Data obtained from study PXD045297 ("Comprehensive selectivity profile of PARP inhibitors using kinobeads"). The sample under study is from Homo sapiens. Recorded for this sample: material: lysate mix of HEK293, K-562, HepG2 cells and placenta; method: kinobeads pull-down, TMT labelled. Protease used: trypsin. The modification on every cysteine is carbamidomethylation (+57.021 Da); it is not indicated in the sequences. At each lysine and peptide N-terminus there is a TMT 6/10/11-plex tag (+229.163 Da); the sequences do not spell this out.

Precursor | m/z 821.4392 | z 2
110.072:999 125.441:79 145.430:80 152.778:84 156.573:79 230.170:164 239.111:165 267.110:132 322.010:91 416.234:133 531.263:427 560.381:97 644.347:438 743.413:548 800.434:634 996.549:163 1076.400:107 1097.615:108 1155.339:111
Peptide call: ADDIVGPVTHEIF - 0.99
PTMs: only the fixed ones
Precursor error: +1.6 ppm
Intensity explained: 84%
Backbone bonds with an ion: 7 of 12
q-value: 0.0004
From protein: Insulin receptor (INSR, P06213)
Protein's organism: Homo sapiens
Peptide ends: one end was not made by the enzyme
Residues whose order the peaks leave open: A1-D2, P7-V8, H10-F13
Peak annotations: 110.072 H immonium; 800.434 b6; 743.413 b5; 644.347 b4; 531.263 b3; 239.111 internal TH; 230.170 cleaved tag; 996.549 b8; 416.234 b2; 267.110 internal HE; 1097.615 b9